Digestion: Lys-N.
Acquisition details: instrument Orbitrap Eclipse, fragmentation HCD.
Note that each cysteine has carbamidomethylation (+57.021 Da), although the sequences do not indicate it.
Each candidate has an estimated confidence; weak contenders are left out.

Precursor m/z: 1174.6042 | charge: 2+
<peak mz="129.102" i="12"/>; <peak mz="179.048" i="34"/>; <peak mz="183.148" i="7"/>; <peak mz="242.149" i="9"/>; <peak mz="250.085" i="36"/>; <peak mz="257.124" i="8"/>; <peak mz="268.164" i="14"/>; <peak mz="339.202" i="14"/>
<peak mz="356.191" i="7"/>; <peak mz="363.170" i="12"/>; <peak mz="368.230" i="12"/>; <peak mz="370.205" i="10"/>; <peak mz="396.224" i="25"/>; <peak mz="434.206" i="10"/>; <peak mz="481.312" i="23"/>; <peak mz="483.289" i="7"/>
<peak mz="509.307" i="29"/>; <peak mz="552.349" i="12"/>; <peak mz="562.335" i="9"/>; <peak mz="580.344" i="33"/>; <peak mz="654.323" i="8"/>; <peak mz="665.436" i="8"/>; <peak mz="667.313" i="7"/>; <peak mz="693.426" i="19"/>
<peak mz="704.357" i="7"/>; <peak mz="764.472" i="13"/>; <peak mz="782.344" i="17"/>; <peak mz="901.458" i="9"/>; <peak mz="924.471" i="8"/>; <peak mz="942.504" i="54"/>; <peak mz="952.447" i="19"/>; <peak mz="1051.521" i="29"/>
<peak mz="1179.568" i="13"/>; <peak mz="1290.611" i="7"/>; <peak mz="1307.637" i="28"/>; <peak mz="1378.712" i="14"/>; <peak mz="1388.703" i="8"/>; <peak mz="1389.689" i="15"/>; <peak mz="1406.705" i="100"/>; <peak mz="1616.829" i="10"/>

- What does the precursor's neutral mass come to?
  2347.194 Da, i.e. (m/z − 1.00728) × 2.

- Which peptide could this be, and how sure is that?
  KNFYGGN(deam)GIVGAQVPLGAGIALAC
Match confidence: 0.95

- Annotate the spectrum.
  179.048 [y1]; 242.149 [internal LGA]; 250.085 [y2]; 257.124 [internal GAQ]; 268.164 [internal PLG]; 339.202 [internal PLGA]; 356.191 [internal VGAQ]; 363.170 [y3]; 396.224 [internal AQVP]; 434.206 [y4]; 509.307 [internal PLGAGI]; 654.323 [b13++]; 667.313 [b6]; 782.344 [b7]; 901.458 [b19++]; 942.504 [y10]; 952.447 [b9]; 1051.521 [b10]; 1179.568 [b12]; 1290.611 [b13-NH3]; 1307.637 [b13]; 1378.712 [a14]; 1388.703 [b14-H2O]; 1389.689 [b14-NH3]; 1406.705 [b14]; 1616.829 [b16]

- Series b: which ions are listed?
  b6, b7, b9, b10, b12, b13, b14, b16 and b19.